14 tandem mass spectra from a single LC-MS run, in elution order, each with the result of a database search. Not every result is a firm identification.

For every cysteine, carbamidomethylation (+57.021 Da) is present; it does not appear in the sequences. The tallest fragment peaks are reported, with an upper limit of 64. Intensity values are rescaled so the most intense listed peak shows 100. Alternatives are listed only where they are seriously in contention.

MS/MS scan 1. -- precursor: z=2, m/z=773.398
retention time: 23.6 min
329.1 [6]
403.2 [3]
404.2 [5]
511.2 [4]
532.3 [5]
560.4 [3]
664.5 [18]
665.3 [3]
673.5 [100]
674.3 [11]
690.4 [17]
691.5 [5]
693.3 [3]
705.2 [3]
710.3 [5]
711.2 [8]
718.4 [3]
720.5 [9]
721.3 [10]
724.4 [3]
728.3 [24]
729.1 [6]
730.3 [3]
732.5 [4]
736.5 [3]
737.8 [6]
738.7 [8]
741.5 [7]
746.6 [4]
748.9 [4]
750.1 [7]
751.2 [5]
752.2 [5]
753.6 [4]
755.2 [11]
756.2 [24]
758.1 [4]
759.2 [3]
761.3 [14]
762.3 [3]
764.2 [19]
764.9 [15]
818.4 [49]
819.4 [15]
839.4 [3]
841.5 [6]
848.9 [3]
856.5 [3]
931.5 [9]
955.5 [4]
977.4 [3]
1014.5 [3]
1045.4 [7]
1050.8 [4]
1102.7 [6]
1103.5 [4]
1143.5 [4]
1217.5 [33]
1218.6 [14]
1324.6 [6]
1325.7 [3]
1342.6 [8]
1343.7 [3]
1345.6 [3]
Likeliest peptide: SIQN(+0.98)GNIGAGTGATVGK
Confidence: high, 95%
Ions assigned:
mz,ion
404.2,y4
532.3,y6
690.4,y8
761.3,y9
818.4,y10
931.5,y11
1045.4,y12
1102.7,y13
1217.5,y14
1345.6,y15
673.5,y15^2
329.1,b3
728.3,b7
856.5,b9
1014.5,b11
1342.6,b15
664.5,y15-H2O^2
710.3,b7-H2O
711.2,b7-NH3
839.4,b9-NH3
1324.6,b15-H2O
721.3,y16-H2O^2 or y16-NH3^2
764.2,p-H2O^2
691.5,y8 iso1
729.1,b7 iso1
762.3,y9 iso1
819.4,y10 iso1
1103.5,y13 iso1
1218.6,y14 iso1
1343.7,b15 iso1

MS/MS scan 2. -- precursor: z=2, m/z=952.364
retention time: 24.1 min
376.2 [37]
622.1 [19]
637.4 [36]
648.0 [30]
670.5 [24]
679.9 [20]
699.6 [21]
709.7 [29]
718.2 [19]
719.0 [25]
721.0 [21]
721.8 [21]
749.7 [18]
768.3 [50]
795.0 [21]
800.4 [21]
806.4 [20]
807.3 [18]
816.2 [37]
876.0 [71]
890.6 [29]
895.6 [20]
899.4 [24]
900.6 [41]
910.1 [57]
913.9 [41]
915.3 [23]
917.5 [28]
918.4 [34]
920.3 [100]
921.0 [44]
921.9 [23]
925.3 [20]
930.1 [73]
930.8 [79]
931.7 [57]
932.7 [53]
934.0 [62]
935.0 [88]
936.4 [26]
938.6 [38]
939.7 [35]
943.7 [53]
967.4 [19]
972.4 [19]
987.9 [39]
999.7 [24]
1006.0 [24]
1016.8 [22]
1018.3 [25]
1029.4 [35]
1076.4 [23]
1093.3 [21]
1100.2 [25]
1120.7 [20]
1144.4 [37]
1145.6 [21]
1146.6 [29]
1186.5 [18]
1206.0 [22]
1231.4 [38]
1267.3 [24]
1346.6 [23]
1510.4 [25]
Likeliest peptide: VDNDDNSN(+0.98)GGFMGM(+15.99)GGGSR
Confidence: high, 90%
Protein: Alkaline-shock protein (B2M23_01000, A0AAC9W1M5)
Ions assigned:
mz,ion
376.2,y4
637.4,y7
768.3,y8
915.3,y9
972.4,y10
1029.4,y11
1144.4,y12
1231.4,y13
1267.3,b12
943.7,p-H2O^2
1145.6,y12 iso1

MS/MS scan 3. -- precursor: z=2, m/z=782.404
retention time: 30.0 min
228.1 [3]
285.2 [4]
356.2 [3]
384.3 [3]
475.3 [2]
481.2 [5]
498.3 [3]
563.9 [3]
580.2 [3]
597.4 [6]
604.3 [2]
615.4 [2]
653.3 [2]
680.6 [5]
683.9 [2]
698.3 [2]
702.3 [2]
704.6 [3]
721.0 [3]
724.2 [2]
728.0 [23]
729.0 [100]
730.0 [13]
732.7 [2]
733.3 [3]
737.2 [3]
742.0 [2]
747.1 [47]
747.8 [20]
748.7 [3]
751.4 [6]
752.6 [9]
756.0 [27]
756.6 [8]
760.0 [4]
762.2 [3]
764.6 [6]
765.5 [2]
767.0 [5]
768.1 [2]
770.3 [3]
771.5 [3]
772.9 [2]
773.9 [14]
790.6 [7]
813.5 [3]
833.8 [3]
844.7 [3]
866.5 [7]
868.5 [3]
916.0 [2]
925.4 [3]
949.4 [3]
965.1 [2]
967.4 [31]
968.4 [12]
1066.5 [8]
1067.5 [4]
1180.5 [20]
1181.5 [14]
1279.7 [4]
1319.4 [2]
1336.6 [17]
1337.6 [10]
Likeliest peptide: VQGVNVTDFQ(+0.98)SAAVK
Confidence: very high, 98%
Protein: Methylenetetrahydrofolate reductase (B2M23_04865, A0AAC9QY83)
Ions assigned:
mz,ion
475.3,y5
604.3,y6
751.4,y7
866.5,y8
967.4,y9
1066.5,y10
1180.5,y11
1279.7,y12
1336.6,y13
285.2,b3
384.3,b4
498.3,b5
597.4,b6
698.3,b7
813.5,b8
949.4,y9-H2O
481.2,b5-NH3
580.2,b6-NH3
356.2,a4
968.4,y9 iso1
1067.5,y10 iso1
1181.5,y11 iso1
1337.6,y13 iso1

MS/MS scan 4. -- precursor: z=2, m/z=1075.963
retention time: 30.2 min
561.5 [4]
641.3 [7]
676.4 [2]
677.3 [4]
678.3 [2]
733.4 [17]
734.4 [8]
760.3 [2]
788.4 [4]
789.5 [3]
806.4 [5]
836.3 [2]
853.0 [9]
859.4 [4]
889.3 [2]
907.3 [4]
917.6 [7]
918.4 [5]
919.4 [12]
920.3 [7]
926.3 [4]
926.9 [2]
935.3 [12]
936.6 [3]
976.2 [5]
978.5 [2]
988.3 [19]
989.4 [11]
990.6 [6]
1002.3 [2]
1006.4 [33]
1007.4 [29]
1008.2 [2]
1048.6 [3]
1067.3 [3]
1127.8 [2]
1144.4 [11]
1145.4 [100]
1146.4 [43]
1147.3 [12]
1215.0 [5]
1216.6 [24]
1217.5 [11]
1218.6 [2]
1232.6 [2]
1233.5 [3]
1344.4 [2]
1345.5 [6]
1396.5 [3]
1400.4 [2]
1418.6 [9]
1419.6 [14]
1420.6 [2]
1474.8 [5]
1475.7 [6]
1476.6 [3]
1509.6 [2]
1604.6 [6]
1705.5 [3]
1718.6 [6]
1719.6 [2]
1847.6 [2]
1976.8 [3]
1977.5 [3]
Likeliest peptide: EAVFTEEEAPEWGN(+0.98)QEER
Confidence: moderate, 80%
Alternative assignments: EAVFTEEEAPEWGNQ(+0.98)EER [very low, 15%]
Protein: Acetyl-CoA decarbonylase/synthase complex subunit delta (acsD, A0AAC9QTQ6)
Ions assigned under the best match:
mz,ion
676.4,y5
733.4,y6
919.4,y7
1145.4,y9
1216.6,y10
1345.5,y11
853.0,y14^2
926.3,y15^2
677.3,b6
806.4,b7
935.3,b8
1006.4,b9
1418.6,b12
1475.7,b13
1718.6,b15
1847.6,b16
1976.8,b17
788.4,b7-H2O
988.3,b9-H2O
907.3,a8
978.5,a9
734.4,y6 iso1
789.5,b7-H2O iso1
920.3,y7 iso1
989.4,b9-H2O iso1
1146.4,y9 iso1
1217.5,y10 iso1
1476.6,b13 iso1
1719.6,b15 iso1

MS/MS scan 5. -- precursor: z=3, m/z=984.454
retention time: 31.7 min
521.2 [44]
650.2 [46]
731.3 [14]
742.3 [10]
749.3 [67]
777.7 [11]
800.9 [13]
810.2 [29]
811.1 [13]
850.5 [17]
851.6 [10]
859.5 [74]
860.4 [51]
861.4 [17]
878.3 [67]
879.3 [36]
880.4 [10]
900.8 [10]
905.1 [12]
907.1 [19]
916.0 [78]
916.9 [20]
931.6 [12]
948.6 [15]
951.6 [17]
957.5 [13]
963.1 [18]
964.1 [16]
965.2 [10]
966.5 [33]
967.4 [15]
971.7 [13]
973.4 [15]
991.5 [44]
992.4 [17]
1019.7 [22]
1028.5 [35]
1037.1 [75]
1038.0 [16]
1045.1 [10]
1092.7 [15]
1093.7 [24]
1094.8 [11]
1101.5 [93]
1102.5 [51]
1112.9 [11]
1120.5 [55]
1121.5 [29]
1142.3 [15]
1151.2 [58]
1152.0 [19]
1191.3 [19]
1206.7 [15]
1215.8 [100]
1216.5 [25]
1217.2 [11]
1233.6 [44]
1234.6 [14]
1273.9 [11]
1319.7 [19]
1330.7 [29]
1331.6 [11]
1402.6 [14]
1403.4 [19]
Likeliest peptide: EAIAQDLGDGKM(+15.99)EDEVIEIEVEDDGSK with an M+1 precursor
Confidence: high, 90%
Ions assigned:
mz,ion
521.2,y5
650.2,y6
749.3,y7
878.3,y8
991.5,y9
1120.5,y10
1233.6,y11
1019.7,y18^2
859.5,b16^2
916.0,b17^2
1037.1,b19^2
1101.5,b20^2
1151.2,b21^2
1215.8,b22^2
1330.7,b24^2
800.9,b15-H2O^2
907.1,b17-H2O^2
1092.7,b20-H2O^2
1142.3,b21-H2O^2
1206.7,b22-H2O^2
731.3,y7-H2O or y13^2
879.3,y8 iso1
992.4,y9 iso1
1121.5,y10 iso1
1234.6,y11 iso1

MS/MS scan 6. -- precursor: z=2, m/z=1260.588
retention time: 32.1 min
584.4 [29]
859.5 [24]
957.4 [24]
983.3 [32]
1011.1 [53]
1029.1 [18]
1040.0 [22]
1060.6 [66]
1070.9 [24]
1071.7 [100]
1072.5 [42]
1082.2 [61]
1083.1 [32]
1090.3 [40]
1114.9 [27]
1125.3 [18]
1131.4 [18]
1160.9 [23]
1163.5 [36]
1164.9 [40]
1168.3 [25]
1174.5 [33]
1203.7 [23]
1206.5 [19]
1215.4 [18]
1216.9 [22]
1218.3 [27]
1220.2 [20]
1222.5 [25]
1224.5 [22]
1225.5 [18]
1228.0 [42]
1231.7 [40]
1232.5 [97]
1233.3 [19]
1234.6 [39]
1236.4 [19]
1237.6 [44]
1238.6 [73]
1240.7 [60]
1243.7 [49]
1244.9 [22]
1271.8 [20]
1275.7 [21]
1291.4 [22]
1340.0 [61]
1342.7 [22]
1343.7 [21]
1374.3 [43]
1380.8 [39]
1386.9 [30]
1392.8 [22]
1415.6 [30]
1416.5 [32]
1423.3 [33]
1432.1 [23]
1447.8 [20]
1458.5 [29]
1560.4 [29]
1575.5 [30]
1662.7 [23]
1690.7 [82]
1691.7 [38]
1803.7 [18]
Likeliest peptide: SIAEVGCINCGQCIVN(+0.98)CPVGALK
Confidence: moderate, 80%
Ions assigned:
mz,ion
584.4,y6
859.5,y8
1071.7,y10
1231.7,y11
1416.5,y13
1690.7,y15
1803.7,y16
1011.1,y18^2
1060.6,y19^2
1125.3,y20^2
1160.9,y21^2
1342.7,y12-NH3
1072.5,y10 iso1
1343.7,y12-NH3 iso1
1691.7,y15 iso1

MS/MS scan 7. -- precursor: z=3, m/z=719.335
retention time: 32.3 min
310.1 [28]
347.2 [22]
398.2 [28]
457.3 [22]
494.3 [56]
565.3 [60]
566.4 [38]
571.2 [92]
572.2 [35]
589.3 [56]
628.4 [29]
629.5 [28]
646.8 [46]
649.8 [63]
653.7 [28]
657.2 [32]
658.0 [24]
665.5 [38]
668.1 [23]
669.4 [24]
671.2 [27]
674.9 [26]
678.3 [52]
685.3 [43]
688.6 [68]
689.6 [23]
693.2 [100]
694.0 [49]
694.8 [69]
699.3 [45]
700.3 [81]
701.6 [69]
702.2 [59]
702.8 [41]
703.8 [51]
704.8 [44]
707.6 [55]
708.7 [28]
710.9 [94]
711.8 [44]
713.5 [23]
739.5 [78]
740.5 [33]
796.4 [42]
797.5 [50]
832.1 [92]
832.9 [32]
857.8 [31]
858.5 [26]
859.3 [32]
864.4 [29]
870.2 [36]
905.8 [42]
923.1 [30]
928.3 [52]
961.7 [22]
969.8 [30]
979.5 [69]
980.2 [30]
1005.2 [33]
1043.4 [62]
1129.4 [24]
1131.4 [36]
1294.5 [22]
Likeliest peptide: KAIN(+0.98)DGLEM(+15.99)GMDDAIAFEAK
Confidence: low, 55%
Alternative assignments: KAIN(+0.98)DGLEMGM(+15.99)DDAIAFEAK [very low, 35%]
Ions assigned under the best match:
mz,ion
347.2,y3
494.3,y4
565.3,y5
678.3,y6
864.4,y8
979.5,y9
589.3,b11^2
646.8,b12^2
796.4,b15^2
832.1,b16^2
905.8,b17^2
969.8,b18^2 or y18-H2O^2

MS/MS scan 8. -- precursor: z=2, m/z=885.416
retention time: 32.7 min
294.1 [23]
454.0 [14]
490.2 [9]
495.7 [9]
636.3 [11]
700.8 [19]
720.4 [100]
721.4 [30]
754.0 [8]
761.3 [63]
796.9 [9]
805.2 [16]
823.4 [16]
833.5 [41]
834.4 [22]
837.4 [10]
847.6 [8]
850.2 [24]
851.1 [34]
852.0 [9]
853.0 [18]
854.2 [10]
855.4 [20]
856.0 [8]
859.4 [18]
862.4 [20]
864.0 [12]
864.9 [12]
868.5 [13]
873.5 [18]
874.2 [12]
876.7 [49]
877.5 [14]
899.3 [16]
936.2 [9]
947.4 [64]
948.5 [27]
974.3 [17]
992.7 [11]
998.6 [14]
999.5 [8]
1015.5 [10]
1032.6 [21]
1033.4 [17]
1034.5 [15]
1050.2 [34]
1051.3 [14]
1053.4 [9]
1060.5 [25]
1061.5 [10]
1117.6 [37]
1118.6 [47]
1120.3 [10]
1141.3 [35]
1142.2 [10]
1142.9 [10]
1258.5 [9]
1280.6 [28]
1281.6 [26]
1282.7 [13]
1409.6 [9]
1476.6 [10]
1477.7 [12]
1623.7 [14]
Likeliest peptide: TGN(+0.98)SEYGLNLPEEAFK
Confidence: high, 90%
Ions assigned:
mz,ion
294.1,y2
720.4,y6
833.5,y7
947.4,y8
1060.5,y9
1117.6,y10
1280.6,y11
1409.6,y12
490.2,b5
823.4,b8
1476.6,b14
1623.7,b15
636.3,b6-NH3
1258.5,b12-H2O
876.7,p-H2O^2
721.4,y6 iso1
834.4,y7 iso1
948.5,y8 iso1
1061.5,y9 iso1
1281.6,y11 iso1
1477.7,b14 iso1

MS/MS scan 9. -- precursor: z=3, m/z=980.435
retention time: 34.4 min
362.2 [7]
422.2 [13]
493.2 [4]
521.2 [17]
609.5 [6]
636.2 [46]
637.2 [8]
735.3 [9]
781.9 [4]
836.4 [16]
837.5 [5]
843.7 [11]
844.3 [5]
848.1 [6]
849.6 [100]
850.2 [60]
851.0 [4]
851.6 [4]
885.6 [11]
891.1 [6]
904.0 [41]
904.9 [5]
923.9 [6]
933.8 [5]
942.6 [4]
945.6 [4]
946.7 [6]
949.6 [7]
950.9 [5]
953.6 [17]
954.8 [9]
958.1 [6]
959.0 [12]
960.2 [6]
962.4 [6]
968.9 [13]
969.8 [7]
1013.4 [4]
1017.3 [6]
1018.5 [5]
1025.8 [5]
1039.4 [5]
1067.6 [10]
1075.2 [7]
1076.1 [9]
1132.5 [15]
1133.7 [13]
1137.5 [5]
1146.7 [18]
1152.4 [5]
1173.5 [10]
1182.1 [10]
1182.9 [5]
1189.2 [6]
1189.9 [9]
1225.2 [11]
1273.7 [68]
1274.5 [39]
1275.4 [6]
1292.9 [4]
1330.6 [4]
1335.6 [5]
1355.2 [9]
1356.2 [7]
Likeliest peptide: ETYPANDTMFVGETVRN(+0.98)GIFEEMCK
Confidence: moderate, 80%
Ions assigned:
mz,ion
422.2,y6^2
1013.4,y8
885.6,y15^2
959.0,y16^2
1075.2,y18^2
1132.5,y19^2
1189.9,y20^2
1225.2,y21^2
1273.7,y22^2
849.6,y22^3
1355.2,y23^2
904.0,y23^3
1152.4,b10-H2O
954.8,b17-H2O^2

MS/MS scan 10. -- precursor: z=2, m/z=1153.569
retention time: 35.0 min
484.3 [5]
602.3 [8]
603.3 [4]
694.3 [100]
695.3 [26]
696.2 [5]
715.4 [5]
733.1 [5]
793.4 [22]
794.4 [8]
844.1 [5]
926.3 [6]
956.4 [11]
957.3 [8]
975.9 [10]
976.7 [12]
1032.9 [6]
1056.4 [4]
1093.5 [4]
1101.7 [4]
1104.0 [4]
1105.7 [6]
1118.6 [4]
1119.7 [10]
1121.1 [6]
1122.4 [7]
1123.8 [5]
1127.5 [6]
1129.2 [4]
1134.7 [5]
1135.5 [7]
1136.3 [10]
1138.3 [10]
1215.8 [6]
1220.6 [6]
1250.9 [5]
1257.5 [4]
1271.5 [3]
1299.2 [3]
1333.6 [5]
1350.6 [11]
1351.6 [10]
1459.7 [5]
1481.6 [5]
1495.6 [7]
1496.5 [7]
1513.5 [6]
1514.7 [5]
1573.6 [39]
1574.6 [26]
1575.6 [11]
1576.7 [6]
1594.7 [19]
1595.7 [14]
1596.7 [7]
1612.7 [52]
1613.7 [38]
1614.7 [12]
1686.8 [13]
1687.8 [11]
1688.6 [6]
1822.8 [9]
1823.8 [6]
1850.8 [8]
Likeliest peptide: EILTYINDQ(+0.98)CVYVPISYSK
Confidence: moderate, 75%
Alternative assignments: EILTYIN(+0.98)DQCVYVPISYSK [very low, 20%]
Ions assigned under the best match:
mz,ion
484.3,y4
694.3,y6
793.4,y7
956.4,y8
1459.7,y12
1573.6,y13
1686.8,y14
844.1,y14^2
975.9,y16^2
1350.6,b11
1513.5,b12
1612.7,b13
1822.8,b15
602.3,b5-H2O
715.4,b6-H2O
1333.6,b11-NH3
1495.6,b12-H2O
1594.7,b13-H2O
695.3,y6 iso1
794.4,y7 iso1
957.3,y8 iso1
1351.6,b11 iso1
1514.7,b12 iso1
1574.6,y13 iso1
1613.7,b13 iso1
1687.8,y14 iso1
1823.8,b15 iso1

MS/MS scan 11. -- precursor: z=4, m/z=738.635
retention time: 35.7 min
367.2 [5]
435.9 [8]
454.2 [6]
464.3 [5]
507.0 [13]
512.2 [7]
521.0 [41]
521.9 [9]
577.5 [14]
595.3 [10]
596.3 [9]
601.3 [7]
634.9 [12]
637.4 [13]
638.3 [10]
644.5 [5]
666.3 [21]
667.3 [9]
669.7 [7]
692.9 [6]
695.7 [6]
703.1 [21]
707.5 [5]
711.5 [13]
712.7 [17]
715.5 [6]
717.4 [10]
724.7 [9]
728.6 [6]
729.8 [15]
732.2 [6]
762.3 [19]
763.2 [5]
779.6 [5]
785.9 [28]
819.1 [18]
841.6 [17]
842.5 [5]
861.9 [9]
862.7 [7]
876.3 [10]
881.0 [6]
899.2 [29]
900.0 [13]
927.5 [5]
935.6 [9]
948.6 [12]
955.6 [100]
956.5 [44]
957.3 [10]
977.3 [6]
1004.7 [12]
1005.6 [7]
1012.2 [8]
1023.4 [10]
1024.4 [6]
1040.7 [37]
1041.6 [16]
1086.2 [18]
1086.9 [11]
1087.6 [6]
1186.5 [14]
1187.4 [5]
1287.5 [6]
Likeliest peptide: RVVLQNCGIIDPERIEDYLAVEGYK with an M+2 precursor
Confidence: very high, 99%
Ions assigned:
mz,ion
367.2,y3
595.3,y5
666.3,y6
1186.5,y10
728.6,y12^2
841.6,y14^2
899.2,y15^2
955.6,y16^2
637.4,y16^3
1012.2,y17^2
1040.7,y18^2
435.9,b7^2
927.5,b8
464.3,b8^2
521.0,b9^2
577.5,b10^2
634.9,b11^2
1004.7,b17^2
1086.2,b18^2
819.1,b21^3
861.9,b22^3
762.3,y7-NH3 or b19^3
667.3,y6 iso1
1187.4,y10 iso1

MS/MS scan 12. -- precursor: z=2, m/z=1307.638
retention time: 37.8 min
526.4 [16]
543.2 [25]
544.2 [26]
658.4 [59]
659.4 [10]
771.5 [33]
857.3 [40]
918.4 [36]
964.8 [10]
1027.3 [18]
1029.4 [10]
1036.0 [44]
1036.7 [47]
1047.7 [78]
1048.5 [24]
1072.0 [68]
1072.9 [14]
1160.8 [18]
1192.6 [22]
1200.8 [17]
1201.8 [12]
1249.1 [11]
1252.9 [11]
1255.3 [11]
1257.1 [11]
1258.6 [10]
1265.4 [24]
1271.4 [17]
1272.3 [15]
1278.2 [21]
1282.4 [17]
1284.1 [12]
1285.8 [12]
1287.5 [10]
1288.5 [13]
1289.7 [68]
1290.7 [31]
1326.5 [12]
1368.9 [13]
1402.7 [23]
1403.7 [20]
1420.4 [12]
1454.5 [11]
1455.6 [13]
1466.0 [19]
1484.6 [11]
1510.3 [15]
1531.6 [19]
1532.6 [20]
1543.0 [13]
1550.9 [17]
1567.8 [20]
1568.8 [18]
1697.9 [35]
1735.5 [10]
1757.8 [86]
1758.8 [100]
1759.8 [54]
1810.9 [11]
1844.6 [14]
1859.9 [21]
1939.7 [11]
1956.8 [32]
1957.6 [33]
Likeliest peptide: TLEEAPDTPEEIEIEFLN(+0.98)GEPIK
Confidence: very high, 98%
Protein: Argininosuccinate synthase (argG, A0A1H0N1J3)
Ions assigned:
mz,ion
543.2,y5
658.4,y6
771.5,y7
918.4,y8
1047.7,y9
1289.7,y11
1402.7,y12
1531.6,y13
1757.8,y15
1036.0,y18^2
1072.0,y19^2
1257.1,y22^2
544.2,b5
857.3,b8
1454.5,b13
1956.8,b17
1029.4,y9-H2O
659.4,y6 iso1
1048.5,y9 iso1
1290.7,y11 iso1
1403.7,y12 iso1
1532.6,y13 iso1
1758.8,y15 iso1
1957.6,b17 iso1

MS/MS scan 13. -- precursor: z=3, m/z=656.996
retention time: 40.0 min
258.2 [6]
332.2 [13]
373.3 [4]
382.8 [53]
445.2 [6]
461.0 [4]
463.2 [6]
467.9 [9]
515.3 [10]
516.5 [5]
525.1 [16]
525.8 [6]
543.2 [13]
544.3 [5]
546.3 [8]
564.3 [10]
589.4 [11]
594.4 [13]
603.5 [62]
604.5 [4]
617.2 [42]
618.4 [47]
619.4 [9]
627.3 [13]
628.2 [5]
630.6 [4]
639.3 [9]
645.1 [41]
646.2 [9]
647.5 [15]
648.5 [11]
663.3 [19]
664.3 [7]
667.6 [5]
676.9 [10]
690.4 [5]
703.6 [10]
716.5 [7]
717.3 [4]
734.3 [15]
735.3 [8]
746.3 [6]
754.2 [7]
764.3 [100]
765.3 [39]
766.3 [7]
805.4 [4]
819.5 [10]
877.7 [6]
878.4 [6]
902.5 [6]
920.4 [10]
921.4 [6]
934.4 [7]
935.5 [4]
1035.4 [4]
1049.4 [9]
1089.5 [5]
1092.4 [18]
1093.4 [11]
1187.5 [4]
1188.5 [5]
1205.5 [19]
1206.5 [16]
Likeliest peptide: VDFTTVAWDGIFN(+0.98)GLNAK
Confidence: high, 95%
Ions assigned:
mz,ion
332.2,y3
445.2,y4
617.2,y6
764.3,y7
382.8,y7^2
934.4,y9
467.9,y9^2
1049.4,y10
525.1,y10^2
618.4,y11^2
703.6,y13^2
878.4,y16^2
463.2,b4
564.3,b5
663.3,b6
734.3,b7
920.4,b8
1035.4,b9
1092.4,b10
1205.5,b11
603.5,b11^2
676.9,b12^2
819.5,b15^2
746.3,y7-H2O
1187.5,b11-H2O
594.4,b11-H2O^2
664.3,b6 iso1
735.3,b7 iso1
765.3,y7 iso1
921.4,b8 iso1
1093.4,b10 iso1
1206.5,b11 iso1

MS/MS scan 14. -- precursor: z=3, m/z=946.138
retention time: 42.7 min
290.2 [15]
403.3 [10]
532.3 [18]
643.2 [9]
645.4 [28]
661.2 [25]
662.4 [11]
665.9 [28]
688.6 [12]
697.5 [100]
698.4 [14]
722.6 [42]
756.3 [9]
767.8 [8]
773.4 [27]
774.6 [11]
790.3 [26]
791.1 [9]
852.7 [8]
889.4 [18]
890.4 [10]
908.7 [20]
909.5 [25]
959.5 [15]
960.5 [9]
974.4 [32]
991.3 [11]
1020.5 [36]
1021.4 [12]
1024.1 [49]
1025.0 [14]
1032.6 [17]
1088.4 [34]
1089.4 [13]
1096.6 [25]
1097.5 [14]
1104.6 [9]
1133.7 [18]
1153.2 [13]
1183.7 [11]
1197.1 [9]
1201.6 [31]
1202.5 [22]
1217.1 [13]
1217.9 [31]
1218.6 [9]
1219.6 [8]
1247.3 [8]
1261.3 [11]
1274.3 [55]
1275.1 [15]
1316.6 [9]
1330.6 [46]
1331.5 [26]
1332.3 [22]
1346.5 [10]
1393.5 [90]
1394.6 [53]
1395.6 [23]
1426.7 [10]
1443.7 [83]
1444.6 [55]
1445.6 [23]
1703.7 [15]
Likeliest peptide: VIDFAVQN(+0.98)AEIEIPYLMVEEELDR
Confidence: moderate, 80%
Alternative assignments: VIDFAVQ(+0.98)NAEIEIPYLMVEEELDR [very low, 15%]
Protein: Trigger factor (tig, A0ABT5UNS9)
Ions assigned under the best match:
mz,ion
290.2,y2
403.3,y3
532.3,y4
661.2,y5
790.3,y6
889.4,y7
1020.5,y8
1393.5,y11
697.5,y11^2
1032.6,y17^2
1096.6,y18^2
645.4,b6
773.4,b7
959.5,b9
1201.6,b11
1330.6,b12
665.9,b12^2
1443.7,b13
722.6,b13^2
1703.7,b15
852.7,b15^2
909.5,b16^2
974.4,b17^2
1024.1,b18^2
1153.2,b20^2
1217.9,b21^2
1274.3,b22^2
643.2,y5-H2O
756.3,b7-NH3
1088.4,b10 or b19^2
662.4,y5 iso1
791.1,y6 iso1
890.4,y7 iso1
960.5,b9 iso1
1021.4,y8 iso1
1202.5,b11 iso1
1331.5,b12 iso1
1394.6,y11 iso1
1444.6,b13 iso1

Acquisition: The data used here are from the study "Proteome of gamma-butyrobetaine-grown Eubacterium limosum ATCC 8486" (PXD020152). In terms of species, the sample is from Eubacterium limosum. The sample: strain: ATCC 8486; genome: CP019962.1; material: cells; treatment: gamma-butyrobetaine as growth substrate; dose: 50 mM; medium: defined anaerobic low salt medium. The peptides result from digestion with trypsin. The peptides were measured on Orbitrap Fusion. Fragment masses are of low resolution, good to about 0.5 m/z.